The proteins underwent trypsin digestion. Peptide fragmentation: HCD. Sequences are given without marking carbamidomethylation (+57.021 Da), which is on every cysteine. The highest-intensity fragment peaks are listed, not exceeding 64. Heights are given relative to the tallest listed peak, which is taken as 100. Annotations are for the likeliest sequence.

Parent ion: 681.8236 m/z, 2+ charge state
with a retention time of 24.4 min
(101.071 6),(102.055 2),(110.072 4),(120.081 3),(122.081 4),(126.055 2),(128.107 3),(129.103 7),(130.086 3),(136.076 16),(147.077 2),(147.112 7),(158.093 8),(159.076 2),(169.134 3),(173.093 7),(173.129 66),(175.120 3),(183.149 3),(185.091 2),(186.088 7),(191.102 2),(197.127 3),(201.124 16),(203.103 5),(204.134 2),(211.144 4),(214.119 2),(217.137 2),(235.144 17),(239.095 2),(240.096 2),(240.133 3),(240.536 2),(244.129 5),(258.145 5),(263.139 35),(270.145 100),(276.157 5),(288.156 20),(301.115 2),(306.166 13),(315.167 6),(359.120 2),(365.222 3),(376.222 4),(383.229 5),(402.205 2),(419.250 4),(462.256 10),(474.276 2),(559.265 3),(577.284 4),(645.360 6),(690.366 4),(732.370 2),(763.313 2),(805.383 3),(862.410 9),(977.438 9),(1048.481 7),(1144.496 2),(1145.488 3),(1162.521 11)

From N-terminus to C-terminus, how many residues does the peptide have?
Number of residues: 13.

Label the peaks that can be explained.
imm(E) at 102.055 | y1-H2O at 129.103 | y1-NH3 at 130.086 | y1 at 147.112 | a2 at 173.129 | b2 at 201.124 | y2-H2O at 258.145 | y2 at 276.157 | int(NAD) at 301.115 | b3 at 315.167 | int(ADGD) at 359.120 | y4 at 462.256 | y5-H2O at 559.265 | y5 at 577.284 | y6 at 690.366 | y7 at 805.383 | y8 at 862.410 | y9 at 977.438 | y10 at 1048.481 | y11-H2O at 1144.496 | y11-NH3 at 1145.488 | y11 at 1162.521

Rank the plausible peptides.
- TVNADGDLDSVEK, probability 99%

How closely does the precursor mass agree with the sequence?
That is an error of +1.2 ppm, since the calculated m/z is 681.8228.